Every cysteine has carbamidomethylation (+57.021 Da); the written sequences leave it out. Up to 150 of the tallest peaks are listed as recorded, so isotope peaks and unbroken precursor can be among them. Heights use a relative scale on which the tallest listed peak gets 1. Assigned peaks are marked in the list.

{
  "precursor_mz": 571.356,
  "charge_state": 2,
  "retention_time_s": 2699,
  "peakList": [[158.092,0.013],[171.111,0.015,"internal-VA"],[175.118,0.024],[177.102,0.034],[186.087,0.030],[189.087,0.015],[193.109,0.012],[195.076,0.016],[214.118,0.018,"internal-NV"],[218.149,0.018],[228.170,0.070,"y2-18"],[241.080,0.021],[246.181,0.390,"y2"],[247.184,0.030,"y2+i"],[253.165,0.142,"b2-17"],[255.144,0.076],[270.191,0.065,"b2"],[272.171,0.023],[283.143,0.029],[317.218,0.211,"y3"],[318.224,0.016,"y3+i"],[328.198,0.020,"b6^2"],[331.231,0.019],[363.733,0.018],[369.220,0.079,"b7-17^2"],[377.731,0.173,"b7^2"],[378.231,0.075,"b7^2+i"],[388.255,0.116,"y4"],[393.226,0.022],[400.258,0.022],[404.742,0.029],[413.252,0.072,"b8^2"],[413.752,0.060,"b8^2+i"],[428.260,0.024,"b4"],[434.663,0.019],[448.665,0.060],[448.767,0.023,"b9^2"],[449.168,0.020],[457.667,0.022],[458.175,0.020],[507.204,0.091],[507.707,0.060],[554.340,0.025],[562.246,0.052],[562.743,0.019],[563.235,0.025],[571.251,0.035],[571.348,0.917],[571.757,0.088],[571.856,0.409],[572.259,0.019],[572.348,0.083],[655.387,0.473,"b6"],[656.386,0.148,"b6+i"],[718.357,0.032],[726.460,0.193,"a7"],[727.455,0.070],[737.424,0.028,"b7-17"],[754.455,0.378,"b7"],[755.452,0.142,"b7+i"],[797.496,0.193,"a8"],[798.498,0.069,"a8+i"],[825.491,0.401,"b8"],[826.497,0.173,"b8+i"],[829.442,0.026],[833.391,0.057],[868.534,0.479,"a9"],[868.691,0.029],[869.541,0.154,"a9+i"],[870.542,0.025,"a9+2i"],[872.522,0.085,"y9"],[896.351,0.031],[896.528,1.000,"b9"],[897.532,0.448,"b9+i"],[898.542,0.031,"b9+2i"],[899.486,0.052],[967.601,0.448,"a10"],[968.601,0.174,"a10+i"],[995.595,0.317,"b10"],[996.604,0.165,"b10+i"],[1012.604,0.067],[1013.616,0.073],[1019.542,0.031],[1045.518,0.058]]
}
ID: LRGTLNVAAVK, probability 99%
Chemical formula: C50H92N16O14
Theoretical neutral mass: 1140.6979 Da
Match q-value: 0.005
Residues whose order the peaks leave open: L1-R2, G3-T4, L5-N6

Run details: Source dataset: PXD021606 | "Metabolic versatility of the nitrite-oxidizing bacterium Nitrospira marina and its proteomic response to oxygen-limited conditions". This one is from Nitrospira marina Nb-295. Recorded for this sample: strain: Nb-295; material: cells. Digested with trypsin. Data acquired on Q Exactive.